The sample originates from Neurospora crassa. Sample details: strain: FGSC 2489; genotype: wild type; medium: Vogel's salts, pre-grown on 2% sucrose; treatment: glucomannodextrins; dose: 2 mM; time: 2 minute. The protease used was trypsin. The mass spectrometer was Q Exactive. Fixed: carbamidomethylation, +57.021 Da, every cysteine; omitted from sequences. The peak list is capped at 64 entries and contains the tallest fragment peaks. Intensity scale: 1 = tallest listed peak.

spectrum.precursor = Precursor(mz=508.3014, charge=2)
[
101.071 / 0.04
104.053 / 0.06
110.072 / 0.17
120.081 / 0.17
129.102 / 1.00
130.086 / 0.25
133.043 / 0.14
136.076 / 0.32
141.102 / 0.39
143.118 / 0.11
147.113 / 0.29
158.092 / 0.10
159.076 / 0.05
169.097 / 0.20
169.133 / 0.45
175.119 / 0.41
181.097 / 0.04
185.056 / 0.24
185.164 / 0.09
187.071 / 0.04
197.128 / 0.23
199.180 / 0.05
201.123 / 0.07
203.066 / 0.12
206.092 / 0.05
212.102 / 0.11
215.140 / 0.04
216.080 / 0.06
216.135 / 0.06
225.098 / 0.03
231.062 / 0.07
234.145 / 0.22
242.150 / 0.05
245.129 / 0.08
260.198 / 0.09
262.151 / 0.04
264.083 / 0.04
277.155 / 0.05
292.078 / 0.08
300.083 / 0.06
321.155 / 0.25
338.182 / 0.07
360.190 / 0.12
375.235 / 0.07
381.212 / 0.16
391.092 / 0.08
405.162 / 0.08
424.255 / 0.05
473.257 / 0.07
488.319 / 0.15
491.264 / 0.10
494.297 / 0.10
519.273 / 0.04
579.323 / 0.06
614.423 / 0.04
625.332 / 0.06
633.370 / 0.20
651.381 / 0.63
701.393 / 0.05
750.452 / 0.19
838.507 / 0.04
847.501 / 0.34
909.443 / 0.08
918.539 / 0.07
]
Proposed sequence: PAPVYIISR
Assignment confidence: 99%
Modifications: none
Chemical formula: C48H78N12O12
Theoretical neutral mass: 1014.5862 Da
Error: +2.0 ppm
Share of listed intensity explained: 35%
Backbone bonds with an ion: 8 of 8
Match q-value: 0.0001
Source protein: Non-classical export protein 1 (NCU01828, Q7RXN1)
Location: 2-10
Taxon: Neurospora crassa
Precursor neutral mass: 1014.588 Da
Stretches of unproven order: none
Fragment matches:
[
101.071 / 0.04 [?]
104.053 / 0.06 [?]
110.072 / 0.17 [?]
120.081 / 0.17 [?]
129.102 / 1.00 [?]
130.086 / 0.25 [?]
133.043 / 0.14 [?]
136.076 / 0.32 [Y immonium]
141.102 / 0.39 [a2]
143.118 / 0.11 [?]
147.113 / 0.29 [?]
158.092 / 0.10 [y1-NH3]
159.076 / 0.05 [?]
169.097 / 0.20 [b2]
169.133 / 0.45 [?]
175.119 / 0.41 [y1]
181.097 / 0.04 [?]
185.056 / 0.24 [?]
185.164 / 0.09 [?]
187.071 / 0.04 [?]
197.128 / 0.23 [?]
199.180 / 0.05 [?]
201.123 / 0.07 [?]
203.066 / 0.12 [?]
206.092 / 0.05 [?]
212.102 / 0.11 [?]
215.140 / 0.04 [?]
216.080 / 0.06 [?]
216.135 / 0.06 [?]
225.098 / 0.03 [?]
231.062 / 0.07 [?]
234.145 / 0.22 [?]
242.150 / 0.05 [?]
245.129 / 0.08 [?]
260.198 / 0.09 [?]
262.151 / 0.04 [y2]
264.083 / 0.04 [?]
277.155 / 0.05 [?]
292.078 / 0.08 [?]
300.083 / 0.06 [?]
321.155 / 0.25 [?]
338.182 / 0.07 [?]
360.190 / 0.12 [int(PVY)]
375.235 / 0.07 [y3]
381.212 / 0.16 [?]
391.092 / 0.08 [?]
405.162 / 0.08 [?]
424.255 / 0.05 [y7++]
473.257 / 0.07 [?]
488.319 / 0.15 [y4]
491.264 / 0.10 [?]
494.297 / 0.10 [?]
519.273 / 0.04 [?]
579.323 / 0.06 [?]
614.423 / 0.04 [?]
625.332 / 0.06 [?]
633.370 / 0.20 [y5-H2O]
651.381 / 0.63 [y5]
701.393 / 0.05 [?]
750.452 / 0.19 [y6]
838.507 / 0.04 [?]
847.501 / 0.34 [y7]
909.443 / 0.08 [?]
918.539 / 0.07 [y8]
]